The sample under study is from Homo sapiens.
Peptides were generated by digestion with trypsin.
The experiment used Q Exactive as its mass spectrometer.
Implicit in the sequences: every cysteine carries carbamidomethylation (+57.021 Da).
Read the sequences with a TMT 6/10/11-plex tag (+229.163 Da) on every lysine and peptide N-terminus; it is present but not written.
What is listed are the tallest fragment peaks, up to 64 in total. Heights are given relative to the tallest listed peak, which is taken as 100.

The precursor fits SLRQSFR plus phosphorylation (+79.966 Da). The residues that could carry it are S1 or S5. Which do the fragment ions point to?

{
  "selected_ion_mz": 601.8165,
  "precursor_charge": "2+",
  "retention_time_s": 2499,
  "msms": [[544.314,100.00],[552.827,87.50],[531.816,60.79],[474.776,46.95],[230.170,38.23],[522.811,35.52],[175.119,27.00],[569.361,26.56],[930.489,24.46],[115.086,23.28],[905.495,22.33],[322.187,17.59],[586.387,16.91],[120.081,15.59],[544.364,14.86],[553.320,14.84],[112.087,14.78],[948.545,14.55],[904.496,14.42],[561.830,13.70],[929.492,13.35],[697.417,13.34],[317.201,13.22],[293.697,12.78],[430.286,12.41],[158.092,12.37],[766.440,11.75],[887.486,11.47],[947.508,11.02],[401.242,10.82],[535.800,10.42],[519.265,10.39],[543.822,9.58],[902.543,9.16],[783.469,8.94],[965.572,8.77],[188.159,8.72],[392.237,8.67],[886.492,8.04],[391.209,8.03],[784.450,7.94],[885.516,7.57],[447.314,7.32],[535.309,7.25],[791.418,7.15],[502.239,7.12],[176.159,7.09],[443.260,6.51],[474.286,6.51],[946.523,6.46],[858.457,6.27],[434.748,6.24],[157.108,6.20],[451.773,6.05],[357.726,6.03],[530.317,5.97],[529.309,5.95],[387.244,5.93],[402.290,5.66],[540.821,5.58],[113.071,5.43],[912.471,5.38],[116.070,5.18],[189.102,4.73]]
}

The peptide is SLRQS[Phospho]FR; the site is S5. b1 at 317.201, b2 at 430.286 and b3 at 586.387: consistent with S5, not with S1.

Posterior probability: 0.99
What each peak is: 112.087 is immonium R-NH3 | 120.081 is immonium F | 157.108 is y1-H2O | 158.092 is y1-NH3 | 175.119 is y1 | 230.170 is whole tag | 317.201 is b1 | 322.187 is y2 | 357.726 is b4^2 | 391.209 is y3-H3PO4 | 392.237 is b5-H3PO4^2 | 402.290 is a2 | 430.286 is b2 | 519.265 is y4-H3PO4 | 552.827 is precursor-H3PO4^2 | 569.361 is b3-NH3 | 586.387 is b3 | 697.417 is b4-NH3 | 783.469 is b5-H3PO4